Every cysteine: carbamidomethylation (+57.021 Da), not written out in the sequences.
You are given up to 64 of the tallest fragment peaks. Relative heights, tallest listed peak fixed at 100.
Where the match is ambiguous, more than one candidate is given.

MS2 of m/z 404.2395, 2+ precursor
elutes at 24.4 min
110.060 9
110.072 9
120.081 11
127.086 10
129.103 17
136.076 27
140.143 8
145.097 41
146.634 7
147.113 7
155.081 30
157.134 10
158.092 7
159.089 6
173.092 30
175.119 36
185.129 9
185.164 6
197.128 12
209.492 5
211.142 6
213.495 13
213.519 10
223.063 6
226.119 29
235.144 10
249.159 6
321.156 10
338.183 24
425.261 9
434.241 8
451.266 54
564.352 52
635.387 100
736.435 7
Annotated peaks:
Imm-Y	136.076
a2	145.097
b2-H2O	155.081
internal AL-CO	157.134
y1-NH3	158.092
b2	173.092
y1	175.119
internal AL	185.129
b3-H2O	226.119
y2-NH3	321.156
y2	338.183
y3-NH3	434.241
y3	451.266
y4	564.352
y5	635.387
y6	736.435
Candidate sequences:
* ATALLYR: high, 99%
Formula: C37H62N10O10; Error: -0.7 ppm; Intensity explained: 74%; Bonds covered: 6 of 6; From protein: Nuclear receptor subfamily 0 group B member 1 (NR0B1, P51843); Protein positions: 192-198; Protein's organism: Homo sapiens; Precursor neutral mass: 806.464 Da

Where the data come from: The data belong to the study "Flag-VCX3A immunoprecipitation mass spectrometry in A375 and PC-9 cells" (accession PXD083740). This one is from Homo sapiens. Conditions of this sample: material: nuclear extract; genotype: doxycycline-inducible 3xFlag-VCX3A; extract: anti-Flag immunoprecipitate. The protease here was trypsin. Fragmentation was carried out by HCD, with Q Exactive HF as the instrument.